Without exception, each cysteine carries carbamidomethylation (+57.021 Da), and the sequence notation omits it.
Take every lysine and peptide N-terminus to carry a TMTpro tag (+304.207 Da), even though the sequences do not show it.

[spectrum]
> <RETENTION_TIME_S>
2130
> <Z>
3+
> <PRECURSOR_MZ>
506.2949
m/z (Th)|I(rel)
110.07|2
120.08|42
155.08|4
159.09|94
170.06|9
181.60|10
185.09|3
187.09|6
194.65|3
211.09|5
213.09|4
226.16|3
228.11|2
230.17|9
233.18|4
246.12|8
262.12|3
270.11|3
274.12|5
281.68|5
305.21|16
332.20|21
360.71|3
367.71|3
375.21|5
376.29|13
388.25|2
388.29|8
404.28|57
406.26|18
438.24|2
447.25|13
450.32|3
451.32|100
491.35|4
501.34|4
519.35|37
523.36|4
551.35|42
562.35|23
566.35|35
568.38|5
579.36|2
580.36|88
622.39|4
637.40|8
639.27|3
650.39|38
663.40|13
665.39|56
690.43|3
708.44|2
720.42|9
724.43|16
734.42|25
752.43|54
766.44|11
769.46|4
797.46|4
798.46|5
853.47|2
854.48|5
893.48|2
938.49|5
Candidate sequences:
1) TIMFGPDK (prob. 99%)
Formula: C57[13C]14H115N11[15N]4O18S
Cleavages seen: 7 of 7
Measured neutral mass: 1515.863 Da
Peptide ends: one end was not made by the enzyme
Order not shown by the fragments: none
What each peak is: F immonium = 120.08, y1^2+ = 226.16, int. GPD = 270.11, intact tag = 305.21, y3^2+ = 332.20, y4^2+ = 360.71, b1 = 406.26, y1 = 451.32, a2 = 491.35, b2-18 = 501.34, b2 = 519.35, y2 = 566.35, a3 = 622.39, b3 = 650.39, y3 = 663.40, y4 = 720.42, a4 = 769.46, b4 = 797.46, b5 = 854.48

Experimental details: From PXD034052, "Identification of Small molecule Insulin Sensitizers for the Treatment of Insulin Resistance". The sample was taken from Mus musculus. Sample conditions: multiplex: pooled TMTpro-16plex channels of mixed experimental conditions. Proteolysis was carried out with trypsin. Acquisition: HCD on Orbitrap Eclipse.